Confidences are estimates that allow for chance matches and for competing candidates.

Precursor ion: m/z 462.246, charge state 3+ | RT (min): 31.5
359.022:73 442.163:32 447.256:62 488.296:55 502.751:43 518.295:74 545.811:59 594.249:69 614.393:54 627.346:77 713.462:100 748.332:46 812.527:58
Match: MYDYVVKELPK, probability 99%
Formula: C65H101N13O18S
Peak identities: {"y_6": 713.46, "y_10^2+": 627.35, "y_9^2+": 545.81, "y_7": 812.53, "y_8^2+": 488.30, "y_5": 614.39, "int(YDY)": 442.16}

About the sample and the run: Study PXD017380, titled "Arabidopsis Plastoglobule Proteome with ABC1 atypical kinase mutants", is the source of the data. Species: Arabidopsis thaliana. Recorded for this sample: strain: Col-0; time: 2.5 weeks growth; medium: soil, 16 hour photoperiod. Proteolysis: trypsin. MS/MS acquired on Q Exactive.